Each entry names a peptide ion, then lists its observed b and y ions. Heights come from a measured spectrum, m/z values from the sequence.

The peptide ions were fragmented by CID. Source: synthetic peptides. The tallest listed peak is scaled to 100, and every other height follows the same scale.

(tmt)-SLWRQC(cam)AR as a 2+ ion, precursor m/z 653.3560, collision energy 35
1. 246.156  12 "y2"
2. 317.202  29 "b1"
3. 345.677  12 "y5^2"
4. 386.737  8 "b4^2"
5. 406.187  8 "y3"
6. 430.286  42 "b2"
7. 438.716  8 "y6^2"
8. 450.766  12 "b5^2"
9. 495.259  58 "y7^2"
10. 530.782  42 "b6^2"
11. 534.245  67 "y4"
12. 566.300  92 "b7^2"
13. 616.366  67 "b3"
14. 690.346  12 "y5"
15. 772.467  42 "b4"
16. 876.426  21 "y6"
17. 900.525  21 "b5"
18. 989.510  4 "y7"
19. 1060.556  17 "b6"
20. 1131.593  100 "b7"

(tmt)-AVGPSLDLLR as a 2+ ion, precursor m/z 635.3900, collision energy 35
1. 288.203  2 "y2"
2. 301.207  29 "b1"
3. 400.276  27 "b2"
4. 401.287  85 "y3"
5. 457.297  17 "b3"
6. 516.314  3 "y4"
7. 641.382  6 "b5"
8. 716.430  1 "y6"
9. 754.466  6 "b6"
10. 813.483  15 "y7"
11. 869.493  100 "b7"
12. 870.504  73 "y8"
13. 969.573  27 "y9"
14. 982.577  17 "b8"
15. 1095.661  16 "b9"

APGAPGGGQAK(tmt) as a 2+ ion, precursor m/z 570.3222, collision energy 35
1. 226.119  10 "b3"
2. 297.156  14 "b4"
3. 376.276  8 "y1"
4. 394.208  1 "b5"
5. 422.248  100 "y7^2"
6. 447.313  9 "y2"
7. 451.230  2 "b6"
8. 457.766  8 "y8^2"
9. 486.277  3 "y9^2"
10. 508.251  2 "b7"
11. 534.804  21 "y10^2"
12. 575.371  2 "y3"
13. 632.393  4 "y4"
14. 689.414  5 "y5"
15. 693.331  2 "b9"
16. 746.436  6 "y6"
17. 764.369  2 "b10"
18. 843.489  62 "y7"
19. 971.547  4 "y9"

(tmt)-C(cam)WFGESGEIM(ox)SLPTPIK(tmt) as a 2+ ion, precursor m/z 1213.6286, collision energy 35
1. 376.276  22 "y1"
2. 390.201  4 "b1"
3. 489.360  2 "y2"
4. 576.280  6 "b2"
5. 586.413  62 "y3"
6. 687.460  5 "y4"
7. 723.349  15 "b3"
8. 780.370  5 "b4"
9. 784.513  100 "y5"
10. 897.597  14 "y6"
11. 909.413  30 "b5"
12. 984.629  26 "y7"
13. 996.445  11 "b6"
14. 1053.466  8 "b7"
15. 1131.665  8 "y8"
16. 1244.749  8 "y9"
17. 1295.593  29 "b9"
18. 1373.791  1 "y10"
19. 1430.813  8 "y11"
20. 1442.628  13 "b10"
21. 1517.845  10 "y12"
22. 1529.660  10 "b11"
23. 1642.744  37 "b12"
24. 1703.909  6 "y14"
25. 1739.797  2 "b13"
26. 1840.845  19 "b14"
27. 1850.977  3 "y15"

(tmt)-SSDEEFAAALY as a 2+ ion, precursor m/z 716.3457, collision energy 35
1. 295.165  43 "y2"
2. 777.346  14 "b5"
3. 995.452  29 "b7"
4. 1066.489  43 "b8"
5. 1137.526  100 "b9"

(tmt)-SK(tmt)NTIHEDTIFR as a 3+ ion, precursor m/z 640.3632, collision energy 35
1. 317.202  1 "b1"
2. 322.187  2 "y2"
3. 337.734  2 "b2^2"
4. 394.755  7 "b3^2"
5. 435.271  1 "y3"
6. 445.279  25 "b4^2"
7. 459.227  12 "y7^2"
8. 501.821  30 "b5^2"
9. 515.769  1 "y8^2"
10. 536.319  56 "y4"
11. 566.293  2 "y9^2"
12. 570.351  30 "b6^2"
13. 623.315  3 "y10^2"
14. 651.346  12 "y5"
15. 674.460  1 "b2"
16. 692.385  100 "b8^2"
17. 742.909  13 "b9^2"
18. 780.389  16 "y6"
19. 788.503  2 "b3"
20. 799.451  14 "b10^2"
21. 801.944  2 "y11^2"
22. 872.985  20 "b11^2"
23. 889.551  4 "b4"
24. 917.448  29 "y7"
25. 1002.635  9 "b5"
26. 1030.532  4 "y8"
27. 1131.579  2 "y9"
28. 1245.622  1 "y10"

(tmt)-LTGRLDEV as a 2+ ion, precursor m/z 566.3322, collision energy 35
1. 329.216  4 "b4^2"
2. 343.254  5 "b1"
3. 344.685  1 "y6^2"
4. 385.758  1 "b5^2"
5. 395.209  2 "y7^2"
6. 443.271  100 "b6^2"
7. 444.302  5 "b2"
8. 475.240  2 "y4"
9. 501.323  2 "b3"
10. 507.793  28 "b7^2"
11. 657.424  1 "b4"
12. 688.362  2 "y6"
13. 770.509  4 "b5"
14. 789.410  5 "y7"

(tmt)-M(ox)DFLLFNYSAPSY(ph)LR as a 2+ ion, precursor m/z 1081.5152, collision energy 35
1. 377.206  3 "b1"
2. 492.233  19 "b2"
3. 531.233  3 "y3"
4. 575.750  9 "y9^2"
5. 618.265  3 "y4"
6. 639.301  11 "b3"
7. 715.317  100 "y5"
8. 752.385  20 "b4"
9. 786.355  39 "y6"
10. 865.469  28 "b5"
11. 873.387  39 "y7"
12. 893.416  1 "y14^2"
13. 1012.538  27 "b6"
14. 1036.450  30 "y8"
15. 1126.580  21 "b7"
16. 1150.493  40 "y9"
17. 1289.644  25 "b8"
18. 1297.561  54 "y10"
19. 1376.676  22 "b9"
20. 1410.645  36 "y11"
21. 1447.713  37 "b10"
22. 1523.729  13 "y12"
23. 1631.798  1 "b12"
24. 1670.798  60 "y13"
25. 1785.825  10 "y14"
26. 1874.827  2 "b13"
27. 1987.911  7 "b14"

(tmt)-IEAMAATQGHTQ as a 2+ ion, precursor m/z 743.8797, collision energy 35
1. 248.124  3 "y2"
2. 343.254  4 "b1"
3. 385.183  4 "y3"
4. 407.196  3 "y8^2"
5. 442.204  4 "y4"
6. 472.297  8 "b2"
7. 543.334  11 "b3"
8. 570.263  8 "y5"
9. 572.756  1 "y11^2"
10. 620.321  39 "b10^2"
11. 670.845  100 "b11^2"
12. 671.311  60 "y6"
13. 674.374  18 "b4"
14. 745.412  1 "b5"
15. 813.385  4 "y8"
16. 816.449  25 "b6"
17. 917.496  15 "b7"
18. 944.425  4 "y9"
19. 1015.463  4 "y10"
20. 1045.555  18 "b8"
21. 1102.576  28 "b9"
22. 1144.505  5 "y11"
23. 1239.635  5 "b10"

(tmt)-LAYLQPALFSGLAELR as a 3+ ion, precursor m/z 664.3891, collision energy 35
1. 244.645  5 "y4^2"
2. 288.203  18 "y2"
3. 329.698  2 "y6^2"
4. 414.291  3 "b2"
5. 417.246  36 "y3"
6. 446.748  5 "y8^2"
7. 488.283  45 "y4"
8. 503.290  3 "y9^2"
9. 538.809  5 "y10^2"
10. 577.355  42 "b3"
11. 587.335  62 "y11^2"
12. 601.367  32 "y5"
13. 651.364  15 "y12^2"
14. 690.439  20 "b4"
15. 745.420  42 "y7"
16. 789.438  14 "y14^2"
17. 818.497  100 "b5"
18. 892.489  47 "y8"
19. 986.587  15 "b7"
20. 1005.573  15 "y9"
21. 1099.671  18 "b8"
22. 1173.663  14 "y11"